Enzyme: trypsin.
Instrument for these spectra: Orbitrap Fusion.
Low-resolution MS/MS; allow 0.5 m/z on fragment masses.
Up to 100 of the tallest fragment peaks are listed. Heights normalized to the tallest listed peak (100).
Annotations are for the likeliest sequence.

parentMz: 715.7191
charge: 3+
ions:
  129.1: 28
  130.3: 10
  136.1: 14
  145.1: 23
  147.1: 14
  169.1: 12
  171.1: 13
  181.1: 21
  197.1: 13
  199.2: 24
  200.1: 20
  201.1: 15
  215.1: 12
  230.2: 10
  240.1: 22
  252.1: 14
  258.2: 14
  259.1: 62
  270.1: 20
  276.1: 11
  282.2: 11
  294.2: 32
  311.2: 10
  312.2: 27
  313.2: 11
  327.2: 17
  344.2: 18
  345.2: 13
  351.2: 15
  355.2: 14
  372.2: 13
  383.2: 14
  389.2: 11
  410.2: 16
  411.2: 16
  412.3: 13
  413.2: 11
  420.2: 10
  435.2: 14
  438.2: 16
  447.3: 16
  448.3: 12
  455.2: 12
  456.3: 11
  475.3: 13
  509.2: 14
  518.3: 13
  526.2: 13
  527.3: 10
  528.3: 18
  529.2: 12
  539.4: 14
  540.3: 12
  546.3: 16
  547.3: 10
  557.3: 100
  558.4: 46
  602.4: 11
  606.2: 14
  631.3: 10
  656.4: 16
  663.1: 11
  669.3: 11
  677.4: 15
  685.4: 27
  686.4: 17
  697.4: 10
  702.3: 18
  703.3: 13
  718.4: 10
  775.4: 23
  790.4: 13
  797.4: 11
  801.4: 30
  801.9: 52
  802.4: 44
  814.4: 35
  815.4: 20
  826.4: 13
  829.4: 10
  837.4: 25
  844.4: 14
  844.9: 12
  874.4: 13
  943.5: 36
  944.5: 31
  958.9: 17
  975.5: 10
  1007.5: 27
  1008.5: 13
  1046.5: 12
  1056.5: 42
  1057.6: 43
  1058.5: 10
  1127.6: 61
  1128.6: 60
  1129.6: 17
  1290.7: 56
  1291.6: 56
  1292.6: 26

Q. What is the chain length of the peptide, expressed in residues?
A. It contains 20 residues.

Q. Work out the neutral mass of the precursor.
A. M = (m/z − 1.00728) × 3 = 2144.135 Da.

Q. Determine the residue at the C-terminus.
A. It is lysine (K).

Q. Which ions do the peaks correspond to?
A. 557.3 y(5); 259.1 b(3); 1127.6 y(10); 1291.6 y(11) iso1; 1290.7 y(11); 801.9 y(14)^2; 558.4 y(5) iso1; 1056.5 y(9); 943.5 y(8); 814.4 y(7); 129.1 y(1)-18; 685.4 y(6); 837.4 b(9)-18 or y(15)^2; 145.1 b(2); 815.4 y(7) iso1; 702.3 y(12)^2; 136.1 Y immonium; 147.1 y(1); 258.2 y(2)-18; 526.2 b(6)-18; 372.2 b(4); 455.2 b(5)-18; 276.1 y(2); 797.4 y(7)-17; 389.2 y(3)

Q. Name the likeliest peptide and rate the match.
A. SGNLTAPTLYALEEKPALEK
ID confidence: 99%
Could also be: none

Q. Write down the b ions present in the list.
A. b2, b3 and b4.